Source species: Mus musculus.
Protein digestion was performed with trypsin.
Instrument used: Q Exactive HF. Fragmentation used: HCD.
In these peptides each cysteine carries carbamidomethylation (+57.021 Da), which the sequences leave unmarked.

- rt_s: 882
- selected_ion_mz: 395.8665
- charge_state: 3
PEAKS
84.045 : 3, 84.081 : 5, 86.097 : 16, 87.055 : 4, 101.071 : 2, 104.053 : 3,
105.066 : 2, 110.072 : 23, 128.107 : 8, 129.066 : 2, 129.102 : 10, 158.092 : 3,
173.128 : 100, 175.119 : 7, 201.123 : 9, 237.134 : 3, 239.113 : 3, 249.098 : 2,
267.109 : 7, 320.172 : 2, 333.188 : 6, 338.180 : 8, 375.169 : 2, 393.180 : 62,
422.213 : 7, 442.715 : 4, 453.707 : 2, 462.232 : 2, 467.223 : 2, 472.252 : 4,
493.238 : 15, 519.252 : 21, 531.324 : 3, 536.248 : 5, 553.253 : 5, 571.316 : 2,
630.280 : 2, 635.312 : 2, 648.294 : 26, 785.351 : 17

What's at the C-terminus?
Arginine, symbol R.

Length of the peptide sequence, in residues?
11 amino acid residues.

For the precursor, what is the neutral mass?
First m/z − 1.00728, then × 3: 1184.578 Da.

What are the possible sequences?
SITVHEGESAR
Estimated confidence: 0.99

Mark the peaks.
E-18 immonium 84.045 | L/I immonium 86.097 | H immonium 110.072 | y1-17 158.092 | a2 173.128 | y1 175.119 | b2 201.123 | int(VH) 237.134 | int(HE-28) 239.113 | int(HE-18) 249.098 | int(HE) 267.109 | int(TVH-18) 320.172 | y3 333.188 | int(TVH) 338.180 | y7^2+ 393.180 | y8^2+ 442.715 | y4 462.232 | int(TVHE) 467.223 | y9^2+ 493.238 | y5 519.252 | y6-18 630.280 | y6 648.294 | y7 785.351